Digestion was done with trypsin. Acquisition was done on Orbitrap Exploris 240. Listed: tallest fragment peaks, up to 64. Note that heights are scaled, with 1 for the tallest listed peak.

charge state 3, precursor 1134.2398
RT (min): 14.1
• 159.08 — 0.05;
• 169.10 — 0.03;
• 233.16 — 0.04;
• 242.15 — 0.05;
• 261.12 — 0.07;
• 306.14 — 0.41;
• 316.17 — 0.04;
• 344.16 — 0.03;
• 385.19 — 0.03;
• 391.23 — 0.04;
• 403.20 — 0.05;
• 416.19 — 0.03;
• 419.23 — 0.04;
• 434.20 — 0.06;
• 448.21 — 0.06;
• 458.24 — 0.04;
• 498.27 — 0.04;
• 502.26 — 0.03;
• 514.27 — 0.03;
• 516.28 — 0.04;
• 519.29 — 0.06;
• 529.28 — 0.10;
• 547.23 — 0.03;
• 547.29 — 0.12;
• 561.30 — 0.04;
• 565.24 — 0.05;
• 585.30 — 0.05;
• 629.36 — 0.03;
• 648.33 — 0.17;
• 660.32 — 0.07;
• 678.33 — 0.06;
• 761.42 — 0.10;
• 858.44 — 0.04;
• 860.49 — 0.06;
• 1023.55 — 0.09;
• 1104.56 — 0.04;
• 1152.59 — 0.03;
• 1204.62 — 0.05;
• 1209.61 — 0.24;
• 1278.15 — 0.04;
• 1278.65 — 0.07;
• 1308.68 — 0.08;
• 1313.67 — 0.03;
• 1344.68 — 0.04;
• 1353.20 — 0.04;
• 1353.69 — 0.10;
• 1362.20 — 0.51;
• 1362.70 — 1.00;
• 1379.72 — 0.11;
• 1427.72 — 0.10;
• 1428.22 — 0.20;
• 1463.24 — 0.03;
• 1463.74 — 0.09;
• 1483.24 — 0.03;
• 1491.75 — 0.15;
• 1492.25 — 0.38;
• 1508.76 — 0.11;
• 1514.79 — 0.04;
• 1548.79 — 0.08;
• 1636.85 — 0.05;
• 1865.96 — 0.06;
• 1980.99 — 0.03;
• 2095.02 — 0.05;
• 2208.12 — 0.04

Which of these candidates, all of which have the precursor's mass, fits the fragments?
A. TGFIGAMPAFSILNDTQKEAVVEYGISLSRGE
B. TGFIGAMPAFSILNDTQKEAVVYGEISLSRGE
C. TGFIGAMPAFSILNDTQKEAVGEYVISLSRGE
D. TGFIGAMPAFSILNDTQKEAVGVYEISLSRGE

TGFIGAMPAFSILNDTQKEAVGEYVISLSRGE, option C. b and y ions matched in the spectrum: 26 for A, 26 for B, 29 for C and 27 for D.

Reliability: almost certain
Peak assignments: 448.21 = y4, 561.30 = y5, 648.33 = y6, 761.42 = y7, 860.49 = y8, 1023.55 = y9, 1152.59 = y10, 1209.61 = y11, 1308.68 = y12, 1379.72 = y13, 1508.76 = y14, 1636.85 = y15, 1865.96 = y17, 1980.99 = y18, 2095.02 = y19, 2208.12 = y20, 1104.56 = y20^2, 1204.62 = y22^2, 1278.15 = y23^2, 1313.67 = y24^2, 1362.20 = y25^2, 1427.72 = y26^2, 1463.24 = y27^2, 1491.75 = y28^2, 159.08 = b2, 306.14 = b3, 419.23 = b4, 547.29 = b6, 678.33 = b7, 1362.70 = y13-17, 1353.20 = y25-18^2, 1353.69 = y25-17^2, 1483.24 = y28-17^2, 458.24 = b5-18, 529.28 = b6-18, 660.32 = b7-18, 391.23 = a4, 519.29 = a6, 169.10 = int(PA), 242.15 = int(IGA), 316.17 = int(PAF), 403.20 = int(PAFS), 516.28 = int(PAFSI), 629.36 = int(PAFSIL), 1278.65 = y23^2+i, 1428.22 = y26^2+i, 1463.74 = y27^2+i, 1492.25 = y28^2+i